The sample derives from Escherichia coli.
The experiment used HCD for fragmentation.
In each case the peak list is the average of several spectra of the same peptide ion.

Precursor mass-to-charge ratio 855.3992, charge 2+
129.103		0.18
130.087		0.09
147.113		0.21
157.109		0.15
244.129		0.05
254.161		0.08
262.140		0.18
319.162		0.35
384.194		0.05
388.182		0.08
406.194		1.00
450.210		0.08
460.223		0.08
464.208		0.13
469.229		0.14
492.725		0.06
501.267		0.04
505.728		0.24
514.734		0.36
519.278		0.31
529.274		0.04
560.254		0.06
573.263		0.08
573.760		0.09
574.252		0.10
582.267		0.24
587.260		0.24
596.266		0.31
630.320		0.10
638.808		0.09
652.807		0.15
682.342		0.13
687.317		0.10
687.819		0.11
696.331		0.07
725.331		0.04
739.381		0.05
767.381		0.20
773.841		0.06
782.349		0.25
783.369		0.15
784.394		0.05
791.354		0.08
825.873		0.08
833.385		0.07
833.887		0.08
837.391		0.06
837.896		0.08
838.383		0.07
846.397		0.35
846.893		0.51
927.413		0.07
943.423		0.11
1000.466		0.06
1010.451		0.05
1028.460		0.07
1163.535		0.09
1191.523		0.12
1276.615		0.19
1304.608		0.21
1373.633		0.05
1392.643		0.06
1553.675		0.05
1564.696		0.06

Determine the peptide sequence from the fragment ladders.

The neutral mass of the precursor (m/z 855.3992, 2+) is 1708.784 Da.

Starting from water plus a proton (19.018), the y series reads from the C-terminus:
y1 147.113: +128.095 = K
y2 262.140: +115.027 = D
y3 319.162: +57.022 = G
y4 406.194: +87.032 = S
y5 519.278: +113.084 = L/I
y6 682.342: +163.064 = Y
y8 943.423: +261.081 = a mass that would fit M(+15.99) + N
MH+ exceeds the last y ion by 766.37, corresponding to a gap (residues unknown)

b series, N-terminal end first, starting from the mass of a proton (1.007):
b2 254.161: +253.154 = a mass that would fit P + R
b ion 529.274: +275.113 = a mass that would fit F + Q, or K + M(+15.99), or M(+15.99) + Q
b ion 630.320: +101.046 = T
b ion 767.381: +137.061 = H
b ion 927.413: +160.032 = a mass that would fit C + G
b ion 1028.460: +101.047 = T
b ion 1191.523: +163.063 = Y
b ion 1304.608: +113.085 = L/I

Together the steps give [253.154][275.113]TH[160.032]TYLSGDK, with each open stretch written as its mass. L stands for leucine or isoleucine, which have the same mass.

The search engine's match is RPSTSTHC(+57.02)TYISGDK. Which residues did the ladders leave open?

RP accounts for the 253.154 gap (calc. 253.154).
STS accounts for the 275.113 gap (calc. 275.112).
C(+57.02) accounts for the 160.032 gap (calc. 160.031).
Calculated mass 1708.784 Da; observed 1708.784 Da.

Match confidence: firm, 99%
Peak assignments:
129.103  y1-H2O
130.087  y1-NH3
147.113  y1
244.129  y2-H2O
254.161  b2
262.140  y2
319.162  y3
384.194  b7^2
388.182  y4-H2O
406.194  y4
464.208  b8^2
501.267  y5-H2O
505.728  b9-H2O^2
514.734  b9^2
519.278  y5
529.274  b5
582.267  y10-H2O^2
587.260  b10-H2O^2
596.266  b10^2
630.320  b6
652.807  b11^2
682.342  y6
687.317  b12-H2O^2
687.819  b12-H2O^2 13C
739.381  a7
767.381  b7
773.841  b14-NH3^2
782.349  b14^2
846.397  precursor-H2O^2
846.893  precursor-NH3^2
927.413  b8
943.423  y8
1000.466  a9
1010.451  b9-H2O
1028.460  b9
1163.535  a10
1191.523  b10
1276.615  a11
1304.608  b11
1373.633  b12-H2O